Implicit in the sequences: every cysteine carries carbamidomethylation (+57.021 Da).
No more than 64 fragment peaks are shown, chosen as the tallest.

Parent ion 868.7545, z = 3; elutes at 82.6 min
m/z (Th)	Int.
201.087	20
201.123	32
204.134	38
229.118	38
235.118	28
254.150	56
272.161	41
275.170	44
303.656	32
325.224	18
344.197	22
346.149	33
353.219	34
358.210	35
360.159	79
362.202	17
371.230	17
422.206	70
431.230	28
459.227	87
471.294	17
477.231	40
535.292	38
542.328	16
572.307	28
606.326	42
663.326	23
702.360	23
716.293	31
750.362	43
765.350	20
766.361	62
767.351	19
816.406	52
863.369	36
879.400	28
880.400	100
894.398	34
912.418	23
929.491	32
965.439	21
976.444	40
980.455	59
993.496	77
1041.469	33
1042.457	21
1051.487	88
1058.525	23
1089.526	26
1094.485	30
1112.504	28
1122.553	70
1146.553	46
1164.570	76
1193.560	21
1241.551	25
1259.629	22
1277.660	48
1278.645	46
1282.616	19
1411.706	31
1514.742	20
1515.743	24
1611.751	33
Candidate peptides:
1) GITVFPHVGGSTEEAELNCAIM(ox)AGK (90%)
Monoisotopic mass: 2603.2360 Da
Intensity explained: 42%
Cleavages seen: 11 of 24
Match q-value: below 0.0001
Species: Streptococcus mutans
Precursor neutral mass: 2603.242 Da
Fragment matches: 204.134 (y2) | 254.150 (b3-18) | 272.161 (b3) | 275.170 (y3) | 344.197 (int(VFP)) | 353.219 (b4-18) | 358.210 (y4-64) | 371.230 (b4) | 422.206 (y4) | 471.294 (y5-64) | 535.292 (y5) | 542.328 (y6-64) | 606.326 (y6) | 702.360 (y7-64) | 766.361 (y7) | 816.406 (y8-64) | 863.369 (y8-17) | 880.400 (y8) | 929.491 (y9-64) | 976.444 (y9-17) | 993.496 (y9) | 1058.525 (y10-64) | 1193.560 (y11) | 1411.706 (b14) | 1611.751 (b16)

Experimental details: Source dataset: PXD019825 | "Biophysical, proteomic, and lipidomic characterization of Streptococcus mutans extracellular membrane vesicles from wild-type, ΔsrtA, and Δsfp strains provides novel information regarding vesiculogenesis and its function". Taxonomy: Streptococcus mutans serotype C. Recorded for this sample: material: cytoplasmic membrane; medium: Terleckyj defined medium; genotype: wild type. Proteolytic enzyme: trypsin. Measured on Q Exactive HF.